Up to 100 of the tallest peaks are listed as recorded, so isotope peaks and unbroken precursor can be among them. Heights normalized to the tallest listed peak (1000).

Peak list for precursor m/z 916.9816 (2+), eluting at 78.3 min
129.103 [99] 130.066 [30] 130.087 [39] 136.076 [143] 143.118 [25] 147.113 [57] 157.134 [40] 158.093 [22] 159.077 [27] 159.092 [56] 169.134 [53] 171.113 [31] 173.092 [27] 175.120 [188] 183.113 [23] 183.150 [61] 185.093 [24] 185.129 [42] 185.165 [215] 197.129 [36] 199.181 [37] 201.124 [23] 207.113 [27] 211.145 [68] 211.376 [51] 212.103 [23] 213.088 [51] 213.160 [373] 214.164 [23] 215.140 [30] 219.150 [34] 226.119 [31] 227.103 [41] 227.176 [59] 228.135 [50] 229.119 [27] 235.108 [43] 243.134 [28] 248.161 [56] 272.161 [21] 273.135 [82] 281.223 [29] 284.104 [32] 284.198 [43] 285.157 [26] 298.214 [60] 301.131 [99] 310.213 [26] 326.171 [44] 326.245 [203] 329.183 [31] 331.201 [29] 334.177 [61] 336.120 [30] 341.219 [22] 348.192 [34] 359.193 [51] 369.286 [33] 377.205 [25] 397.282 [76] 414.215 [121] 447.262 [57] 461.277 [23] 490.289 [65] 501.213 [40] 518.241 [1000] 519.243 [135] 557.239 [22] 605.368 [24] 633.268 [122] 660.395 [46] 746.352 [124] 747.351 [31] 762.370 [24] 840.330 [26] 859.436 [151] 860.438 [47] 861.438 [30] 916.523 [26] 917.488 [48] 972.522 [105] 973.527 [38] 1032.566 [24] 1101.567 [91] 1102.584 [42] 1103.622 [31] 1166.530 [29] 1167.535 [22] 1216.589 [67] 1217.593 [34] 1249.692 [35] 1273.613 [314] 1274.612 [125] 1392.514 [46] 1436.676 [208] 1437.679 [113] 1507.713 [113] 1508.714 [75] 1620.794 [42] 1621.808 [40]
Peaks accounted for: y4 = 518.241, b2 = 213.160, y11 = 1273.613, a2 = 185.165, y12 = 1436.676, b3 = 326.245, y1 = 175.120, y7 = 859.436, imm Y = 136.076, y4+i = 519.243, y11+i = 1274.612, y6 = 746.352, y5 = 633.268, y12+i = 1437.679, y13 = 1507.713, y8 = 972.522, y9 = 1101.567, b4 = 397.282, y13+i = 1508.714, y10 = 1216.589, internal-LLA = 298.214, internal-LL = 227.176, internal-DP = 213.088, y7+i = 860.438, internal-LDP = 326.171, internal-AY = 235.108, y14 = 1620.794, internal-LA = 185.129, y14+i = 1621.808, y4-NH3 = 501.213, internal-LA-CO = 157.134, y8+i = 973.527, internal-LL-CO = 199.181, internal-LAY = 348.192, y10+i = 1217.593, a4 = 369.286, y6+i = 747.351, y7+2i = 861.438, internal-YGD = 336.120, internal-EL-CO = 215.140, internal-EL = 243.134, internal-LD = 229.119, internal-AY-CO = 207.113, internal-DP-CO = 185.093, internal-LD-CO = 201.124, internal-LLAY = 461.277, b2+i = 214.164, y1-NH3 = 158.093
Sequences that fit:
1. VLLAYGDELLLDPMDR [99%]
Error: +5.3 ppm; Backbone bonds with an ion: 12 of 15; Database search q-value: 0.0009; Measured neutral mass: 1831.949 Da

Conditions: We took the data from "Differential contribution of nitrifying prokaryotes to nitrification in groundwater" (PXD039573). The sample: material: groundwater filter biomass (0.2 µm); setting: karstic carbonate rock aquifer groundwater; extract: phenol-chloroform protein extract, in-gel tryptic digest. Digested with trypsin. Note that the data were acquired on Q Exactive HF with HCD fragmentation.